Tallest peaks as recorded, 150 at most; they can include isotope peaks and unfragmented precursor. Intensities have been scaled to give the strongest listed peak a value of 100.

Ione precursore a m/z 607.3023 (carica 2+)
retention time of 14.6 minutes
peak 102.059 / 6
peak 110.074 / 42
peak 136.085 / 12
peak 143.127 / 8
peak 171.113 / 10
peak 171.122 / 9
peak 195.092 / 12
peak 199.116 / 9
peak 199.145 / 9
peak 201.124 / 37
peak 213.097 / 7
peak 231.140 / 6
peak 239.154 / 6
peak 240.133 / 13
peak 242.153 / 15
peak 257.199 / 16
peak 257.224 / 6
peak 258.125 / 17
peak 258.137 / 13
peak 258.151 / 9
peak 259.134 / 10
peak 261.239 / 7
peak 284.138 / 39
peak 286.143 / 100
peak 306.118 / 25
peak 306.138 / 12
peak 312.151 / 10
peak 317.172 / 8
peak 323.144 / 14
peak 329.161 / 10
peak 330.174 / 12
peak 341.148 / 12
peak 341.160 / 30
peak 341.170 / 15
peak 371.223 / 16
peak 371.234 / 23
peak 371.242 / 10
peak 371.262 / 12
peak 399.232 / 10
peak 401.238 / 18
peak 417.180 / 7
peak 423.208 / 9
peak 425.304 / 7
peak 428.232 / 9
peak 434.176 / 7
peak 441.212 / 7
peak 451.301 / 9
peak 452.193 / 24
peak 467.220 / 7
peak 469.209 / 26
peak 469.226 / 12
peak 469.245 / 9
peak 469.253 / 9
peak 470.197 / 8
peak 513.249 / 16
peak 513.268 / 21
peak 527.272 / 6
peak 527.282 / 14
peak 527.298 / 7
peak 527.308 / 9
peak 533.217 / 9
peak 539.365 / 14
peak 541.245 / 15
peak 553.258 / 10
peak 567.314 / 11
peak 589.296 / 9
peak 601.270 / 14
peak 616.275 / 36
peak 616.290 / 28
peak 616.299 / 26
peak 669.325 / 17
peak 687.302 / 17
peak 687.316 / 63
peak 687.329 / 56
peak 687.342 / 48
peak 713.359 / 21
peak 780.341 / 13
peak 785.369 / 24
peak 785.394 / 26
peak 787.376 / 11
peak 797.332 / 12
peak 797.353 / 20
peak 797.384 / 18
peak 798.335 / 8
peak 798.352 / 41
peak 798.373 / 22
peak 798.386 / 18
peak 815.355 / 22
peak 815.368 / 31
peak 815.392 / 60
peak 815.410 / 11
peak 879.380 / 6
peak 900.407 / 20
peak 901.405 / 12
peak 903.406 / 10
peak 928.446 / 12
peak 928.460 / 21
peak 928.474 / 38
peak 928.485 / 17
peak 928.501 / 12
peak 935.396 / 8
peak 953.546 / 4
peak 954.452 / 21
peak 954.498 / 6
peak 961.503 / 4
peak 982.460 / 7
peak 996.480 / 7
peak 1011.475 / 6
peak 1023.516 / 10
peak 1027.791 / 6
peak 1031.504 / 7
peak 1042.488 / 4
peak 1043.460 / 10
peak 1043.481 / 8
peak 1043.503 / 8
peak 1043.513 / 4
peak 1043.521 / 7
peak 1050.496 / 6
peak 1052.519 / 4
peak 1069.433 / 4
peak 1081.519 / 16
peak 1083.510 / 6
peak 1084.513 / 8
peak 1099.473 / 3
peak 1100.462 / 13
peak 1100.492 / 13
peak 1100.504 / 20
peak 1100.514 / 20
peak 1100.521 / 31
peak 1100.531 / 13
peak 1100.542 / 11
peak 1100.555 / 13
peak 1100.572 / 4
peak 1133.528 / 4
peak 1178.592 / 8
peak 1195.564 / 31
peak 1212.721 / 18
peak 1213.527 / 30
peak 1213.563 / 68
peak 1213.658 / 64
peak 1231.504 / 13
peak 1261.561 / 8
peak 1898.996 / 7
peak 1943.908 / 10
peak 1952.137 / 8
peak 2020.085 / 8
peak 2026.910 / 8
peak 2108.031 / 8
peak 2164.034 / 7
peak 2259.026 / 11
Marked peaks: 284.138 (y3 +HGA) | 341.160 (y4 +G) | 469.209 (y5 +Q) | 616.290 (y6 +F) | 687.316 (y7 +A) | 815.368 (y8 +Q) | 928.460 (y9 +L) | 1043.460 (y10 +D) | 1100.514 (y11 +G) | 171.113 (b2 +IG) | 286.143 (b3 +D) | 399.232 (b4 +L) | 527.282 (b5 +Q) | 323.144 (y4-H2O) | 452.193 (y5-NH3) | 798.352 (y8-NH3) | 513.249 (y10-H2O^2) | 1083.510 (y11-NH3) | 1050.496 (b10-NH3) | 258.151 (a3) | 371.234 (a4) | 110.074 (imm. H) | 1084.513 (y11-NH3+i)
Leading candidate: IGDLQAFQGHGA [99%]
Precursor error: +1.1 ppm | Cleavages seen: 9 of 11 | Taxon: Homo sapiens | Observed mass: 1212.590 Da

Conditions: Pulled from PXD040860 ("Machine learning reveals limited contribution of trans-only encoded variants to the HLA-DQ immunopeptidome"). Taxonomy: Homo sapiens. Sample details: run type: fraction series; strain: IHW09072; material: HLA-homozygous B lymphoblastoid cells; medium: RPMI with 15% fetal bovine serum and sodium pyruvate; extract: HLA-DQ-bound peptides (SPVL3 antibody affinity eluate); fraction: RP-HPLC fraction 20. The peptides went into the measurement without being digested by a protease. These spectra were measured on TripleTOF 5600.